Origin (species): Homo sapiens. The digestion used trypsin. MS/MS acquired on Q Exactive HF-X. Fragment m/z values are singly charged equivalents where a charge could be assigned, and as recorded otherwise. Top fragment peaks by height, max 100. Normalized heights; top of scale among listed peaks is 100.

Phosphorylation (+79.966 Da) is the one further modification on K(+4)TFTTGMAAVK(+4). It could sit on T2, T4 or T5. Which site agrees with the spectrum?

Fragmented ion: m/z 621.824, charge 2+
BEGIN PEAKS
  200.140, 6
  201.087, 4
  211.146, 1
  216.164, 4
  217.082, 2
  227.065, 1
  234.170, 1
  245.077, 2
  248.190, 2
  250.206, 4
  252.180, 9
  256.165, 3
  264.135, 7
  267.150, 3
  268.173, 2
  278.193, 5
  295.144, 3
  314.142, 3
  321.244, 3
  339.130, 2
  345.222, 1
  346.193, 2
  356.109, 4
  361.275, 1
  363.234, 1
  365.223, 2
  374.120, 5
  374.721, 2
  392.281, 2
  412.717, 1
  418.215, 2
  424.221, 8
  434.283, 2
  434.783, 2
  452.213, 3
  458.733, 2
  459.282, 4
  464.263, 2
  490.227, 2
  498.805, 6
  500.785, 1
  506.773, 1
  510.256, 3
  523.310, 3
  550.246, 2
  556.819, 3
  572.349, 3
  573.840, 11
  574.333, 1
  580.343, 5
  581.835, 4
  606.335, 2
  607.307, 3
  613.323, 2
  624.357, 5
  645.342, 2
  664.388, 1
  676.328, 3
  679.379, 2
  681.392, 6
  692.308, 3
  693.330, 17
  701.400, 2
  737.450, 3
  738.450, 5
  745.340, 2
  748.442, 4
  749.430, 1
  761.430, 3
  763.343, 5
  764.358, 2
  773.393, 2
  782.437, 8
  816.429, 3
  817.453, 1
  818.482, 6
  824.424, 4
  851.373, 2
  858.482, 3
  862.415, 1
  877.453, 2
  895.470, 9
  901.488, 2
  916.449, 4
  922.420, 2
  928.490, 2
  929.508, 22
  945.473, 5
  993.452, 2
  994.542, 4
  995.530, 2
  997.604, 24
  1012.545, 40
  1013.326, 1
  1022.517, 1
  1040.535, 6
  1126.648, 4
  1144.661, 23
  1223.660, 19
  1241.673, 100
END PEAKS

T2 carries the modification: K(+4)T(ph)FTTGMAAVK(+4). Localization to T2 is in line with b2 at 314.142, y8 at 782.437 and y9 at 929.508; localization to T4 is not. Putting the modification on T2 matches y7 at 681.392, y8 at 782.437 and y9 at 929.508; putting it on T5 does not.

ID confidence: 0.99
Interpreted peaks: 1012.545 y10-98, 929.508 y9, 895.470 b9-98, 782.437 y8, 681.392 y7, 580.343 y6, 216.164 b2-98, 250.206 y2, 994.542 b10-98, 824.424 b8-98, 314.142 b2, 321.244 y3, 392.281 y4, 993.452 b9, 851.373 b7, 506.773 y10-98(2+), 412.717 b8-98(2+), 363.234 b3-98